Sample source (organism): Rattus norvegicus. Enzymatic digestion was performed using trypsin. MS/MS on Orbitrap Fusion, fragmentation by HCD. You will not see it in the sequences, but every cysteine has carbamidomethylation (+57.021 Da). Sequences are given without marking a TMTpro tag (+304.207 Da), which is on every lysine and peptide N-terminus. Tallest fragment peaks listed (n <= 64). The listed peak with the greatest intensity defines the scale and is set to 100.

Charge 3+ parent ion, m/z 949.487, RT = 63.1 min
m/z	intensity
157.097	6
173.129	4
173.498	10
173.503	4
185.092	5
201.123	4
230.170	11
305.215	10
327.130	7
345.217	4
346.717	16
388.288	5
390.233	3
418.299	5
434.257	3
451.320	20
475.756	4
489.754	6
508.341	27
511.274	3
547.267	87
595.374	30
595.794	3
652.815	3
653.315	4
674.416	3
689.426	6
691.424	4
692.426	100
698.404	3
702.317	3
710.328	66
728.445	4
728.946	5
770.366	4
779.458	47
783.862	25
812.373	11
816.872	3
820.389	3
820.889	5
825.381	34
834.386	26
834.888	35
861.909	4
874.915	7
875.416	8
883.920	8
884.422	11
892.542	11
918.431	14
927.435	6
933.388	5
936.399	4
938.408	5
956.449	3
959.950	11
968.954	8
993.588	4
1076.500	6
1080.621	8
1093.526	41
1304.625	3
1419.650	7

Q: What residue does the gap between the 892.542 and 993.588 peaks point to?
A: The observed gap, 101.046, agrees with the residue mass of threonine (T), 101.048.

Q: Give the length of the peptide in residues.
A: The peptide is 20 residues long.

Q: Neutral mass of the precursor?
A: Evaluating 3 × (m/z − 1.00728) gives 2845.439 Da.

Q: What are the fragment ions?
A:
157.097	int. SP-CO
173.129	int. TV-CO
185.092	int. SP
201.123	int. TV
305.215	whole tag
327.130	int. DPN
345.217	b3 2+
346.717	y4 2+
390.233	y5 2+
418.299	b1
451.320	y1
489.754	b5 2+
508.341	y2
547.267	b6 2+
595.374	y3
595.794	b7 2+
652.815	b8 2+
653.315	b8 2+ M+1
674.416	y4-H2O
689.426	b3
692.426	y4
710.328	b9 2+
779.458	y5
783.862	b10 2+
825.381	b11-H2O 2+
834.386	b11 2+
834.888	b11 2+ M+1
874.915	b12-H2O 2+
875.416	b12-H2O 2+ M+1
883.920	b12 2+
884.422	b12 2+ M+1
892.542	y6
918.431	b13-H2O 2+
927.435	b13 2+
968.954	b14-H2O 2+
993.588	y7
1076.500	b6-NH3
1080.621	y8
1093.526	b6
1304.625	b8
1419.650	b9

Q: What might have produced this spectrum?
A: IRDCEDPNDFTVSTLSPSGK
Match confidence: firm, 99%

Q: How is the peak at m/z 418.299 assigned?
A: The annotation at m/z 418.299 is b1, which stands for the first residue (I), charge 1+.